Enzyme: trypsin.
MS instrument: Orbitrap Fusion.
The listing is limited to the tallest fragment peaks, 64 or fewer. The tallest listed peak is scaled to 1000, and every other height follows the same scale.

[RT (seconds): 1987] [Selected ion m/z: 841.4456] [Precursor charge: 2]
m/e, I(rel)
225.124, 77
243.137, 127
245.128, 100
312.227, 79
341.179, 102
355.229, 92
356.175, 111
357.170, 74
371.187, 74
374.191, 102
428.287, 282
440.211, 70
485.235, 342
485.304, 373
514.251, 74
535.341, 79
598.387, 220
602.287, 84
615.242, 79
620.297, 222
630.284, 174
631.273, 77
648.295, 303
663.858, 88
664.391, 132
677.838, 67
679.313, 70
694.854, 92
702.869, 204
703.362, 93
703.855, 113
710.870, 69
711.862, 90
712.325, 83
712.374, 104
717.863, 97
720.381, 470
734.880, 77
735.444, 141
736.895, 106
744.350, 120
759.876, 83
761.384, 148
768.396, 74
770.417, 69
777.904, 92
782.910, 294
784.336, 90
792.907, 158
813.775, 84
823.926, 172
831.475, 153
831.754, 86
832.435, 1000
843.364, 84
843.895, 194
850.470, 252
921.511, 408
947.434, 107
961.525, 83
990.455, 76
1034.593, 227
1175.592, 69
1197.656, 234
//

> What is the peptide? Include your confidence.
EINQYIADHIGPIAK
Probability: 0.99

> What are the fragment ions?
428.29 -> y4, 485.30 -> y5, 598.39 -> y6, 735.44 -> y7, 850.47 -> y8, 921.51 -> y9, 1034.59 -> y10, 1197.66 -> y11, 720.38 -> y13^2+, 243.14 -> b2, 357.17 -> b3, 485.24 -> b4, 648.30 -> b5, 761.38 -> b6, 832.44 -> b7, 947.43 -> b8, 768.40 -> b14^2+, 711.86 -> y13-17^2+, 225.12 -> b2-18, 630.28 -> b5-18, 631.27 -> b5-17, 744.35 -> b6-17, 759.88 -> b14-17^2+, 620.30 -> a5

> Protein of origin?
Acetate--CoA ligase (NU08_2234, A0A444VYS4, Flavobacterium anhuiense), residues 567 to 581; number of other genes with the same peptide: 1.